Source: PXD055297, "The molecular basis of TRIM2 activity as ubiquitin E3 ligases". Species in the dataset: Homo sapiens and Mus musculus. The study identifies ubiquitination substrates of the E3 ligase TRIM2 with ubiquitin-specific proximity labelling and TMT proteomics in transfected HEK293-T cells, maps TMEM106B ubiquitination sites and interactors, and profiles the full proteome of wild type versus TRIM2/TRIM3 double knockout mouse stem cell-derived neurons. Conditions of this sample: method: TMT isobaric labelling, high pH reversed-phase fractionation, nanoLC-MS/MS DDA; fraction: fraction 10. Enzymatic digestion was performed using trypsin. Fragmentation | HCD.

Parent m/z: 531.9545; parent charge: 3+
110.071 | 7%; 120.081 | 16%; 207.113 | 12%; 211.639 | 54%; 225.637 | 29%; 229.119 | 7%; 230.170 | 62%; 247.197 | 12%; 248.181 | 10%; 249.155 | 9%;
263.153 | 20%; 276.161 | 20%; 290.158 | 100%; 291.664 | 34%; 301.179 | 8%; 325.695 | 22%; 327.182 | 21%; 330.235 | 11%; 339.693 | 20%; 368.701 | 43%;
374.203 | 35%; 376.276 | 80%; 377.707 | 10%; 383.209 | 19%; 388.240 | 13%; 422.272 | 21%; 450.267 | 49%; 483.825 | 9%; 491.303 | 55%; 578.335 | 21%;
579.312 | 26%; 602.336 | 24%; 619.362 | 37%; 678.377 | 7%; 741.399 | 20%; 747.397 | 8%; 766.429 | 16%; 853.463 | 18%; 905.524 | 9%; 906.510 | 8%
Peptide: (tmt)-SAHGATVYSDK(tmt)
Match probability: 0.90
Alternatives: none in contention
Modifications: a TMT 6/10/11-plex tag on the N-terminus and a TMT 6/10/11-plex tag on K11
Molecular formula: C64[13C]8H114N16[15N]2O22
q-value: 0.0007
Precursor neutral mass: 1592.842 Da
Peak identities:
110.071 → imm. H
230.170 → whole tag
263.153 → b3 2+
291.664 → b4 2+
327.182 → b5 2+
368.701 → b6-H2O 2+
376.276 → y1
377.707 → b6 2+
388.240 → b2
491.303 → y2
578.335 → y3
741.399 → y4